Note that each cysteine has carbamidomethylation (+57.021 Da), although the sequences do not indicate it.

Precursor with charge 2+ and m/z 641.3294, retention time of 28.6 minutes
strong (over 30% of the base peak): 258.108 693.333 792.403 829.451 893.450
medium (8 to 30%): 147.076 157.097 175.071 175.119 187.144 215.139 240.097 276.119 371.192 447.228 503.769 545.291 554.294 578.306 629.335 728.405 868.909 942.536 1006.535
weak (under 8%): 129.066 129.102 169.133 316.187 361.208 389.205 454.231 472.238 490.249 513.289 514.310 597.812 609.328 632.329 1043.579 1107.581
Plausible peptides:
* SSTITVDQM(ox)KR (0.99)
PTMs: oxidation on M9 | Molecular formula: C51H92N16O20S | Error: +3.7 ppm | Source protein: Programmed cell death protein 4 (PDCD4, Q53EL6) | Protein positions: 393-403 | Protein's organism: Homo sapiens | Neutral mass: 1280.644 Da | Order not fixed by the main ion series: Q8-K10
Peaks accounted for:
  147.076 a2
  175.071 b2
  175.119 y1
  187.144 internal TI-28
  215.139 internal TI
  258.108 b3-18
  276.119 b3
  316.187 internal TIT
  361.208 a4
  371.192 b4-18
  389.205 b4
  447.228 y7^2
  472.238 b5-18
  490.249 b5
  503.769 y8^2
  514.310 y4-64
  545.291 y9-18^2
  554.294 y9^2
  578.306 y4
  597.812 y10^2
  609.328 prec-64^2
  629.335 y5-64
  693.333 y5
  728.405 y6-64
  792.403 y6
  829.451 y7-64
  893.450 y7
  942.536 y8-64
  1006.535 y8
  1043.579 y9-64
  1107.581 y9

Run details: Sample origin: Homo sapiens. Proteins were digested with trypsin. Fragmented using HCD.